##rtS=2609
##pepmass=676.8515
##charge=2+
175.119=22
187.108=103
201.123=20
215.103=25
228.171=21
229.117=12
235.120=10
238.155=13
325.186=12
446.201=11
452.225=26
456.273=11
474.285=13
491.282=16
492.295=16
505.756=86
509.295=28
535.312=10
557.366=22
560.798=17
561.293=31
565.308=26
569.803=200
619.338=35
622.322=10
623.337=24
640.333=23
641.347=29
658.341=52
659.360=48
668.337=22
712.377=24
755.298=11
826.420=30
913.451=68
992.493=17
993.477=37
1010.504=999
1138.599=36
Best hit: DVKPSNFLYNR (confident)
Modifications: none | Elemental formula: C61H93N17O18 | Monoisotopic mass: 1351.6884 Da | Mass error: -0.0 ppm | Share of listed intensity explained: 83% | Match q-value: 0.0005 | Taxon: Homo sapiens | Measured neutral mass: 1351.688 Da | Order not fixed by the main ion series: Y9-N10
Ions assigned: 1010.504 = y_8+; 569.803 = y_9++; 187.108 = a_2+; 505.756 = y_8++; 913.451 = y_7+; 993.477 = y_8-NH3+; 1138.599 = y_9+; 619.338 = y_10++; 561.293 = y_9-NH3++; 826.420 = y_6+; 452.225 = y_3+; 565.308 = y_4+; 215.103 = b_2+; 712.377 = y_5+; 668.337 = parent-NH3++; 175.119 = y_1+; 228.171 = internal VK; 992.493 = y_8-H2O+; 560.798 = y_9-H2O++; 325.186 = b_3-H2O+; 446.201 = internal PSNF

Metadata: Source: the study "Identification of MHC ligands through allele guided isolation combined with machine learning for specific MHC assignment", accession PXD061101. The analysed material came from Homo sapiens. Conditions of this sample: strain: LP-1; material: cell line MHC class I immunopeptides; extract: 35% acetonitrile C18 elution. Enzyme field: none; sample not digested. Precursors were fragmented using HCD; instrument: Q Exactive.